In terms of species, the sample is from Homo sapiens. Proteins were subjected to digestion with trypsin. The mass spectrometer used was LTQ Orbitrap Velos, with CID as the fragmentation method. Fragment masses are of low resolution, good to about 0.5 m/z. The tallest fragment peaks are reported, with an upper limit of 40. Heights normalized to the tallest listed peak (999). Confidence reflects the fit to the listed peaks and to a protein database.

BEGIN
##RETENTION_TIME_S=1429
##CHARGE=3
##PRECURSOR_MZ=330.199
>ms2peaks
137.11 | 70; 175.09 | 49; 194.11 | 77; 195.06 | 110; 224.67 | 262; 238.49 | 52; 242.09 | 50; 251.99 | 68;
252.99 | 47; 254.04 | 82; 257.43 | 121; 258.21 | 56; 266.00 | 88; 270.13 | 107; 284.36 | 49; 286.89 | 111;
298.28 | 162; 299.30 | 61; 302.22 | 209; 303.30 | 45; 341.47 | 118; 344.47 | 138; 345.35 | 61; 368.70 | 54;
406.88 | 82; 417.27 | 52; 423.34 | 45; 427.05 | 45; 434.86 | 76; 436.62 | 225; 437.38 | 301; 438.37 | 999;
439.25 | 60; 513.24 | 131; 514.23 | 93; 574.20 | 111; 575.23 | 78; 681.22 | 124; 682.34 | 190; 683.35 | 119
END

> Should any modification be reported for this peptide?
Yes, the peptide bears a heavy SILAC label on K3 and a heavy SILAC label on K9.

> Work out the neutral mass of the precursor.
With 1.00728 as the proton mass, (m/z − 1.00728) × 3 = 987.575 Da.

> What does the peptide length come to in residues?
Residues: 9.

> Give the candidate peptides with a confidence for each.
IGK[+8.0142]PAPDFK[+8.0142] (99%)

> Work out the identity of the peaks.
ion	m/z
y1-H2O+	137.11
y4++	257.43
b6++	286.89
y2+	302.22
b7++	344.47
y3+	417.27
y8++	438.37
y6+	682.34

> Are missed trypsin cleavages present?
None present.

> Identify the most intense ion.
The peak at m/z 438.37 is y8++: the last 8 residues (GKPAPDFK), charge 2+.

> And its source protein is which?
Peroxiredoxin-2 (PRDX2, P32119), residues 8 to 16.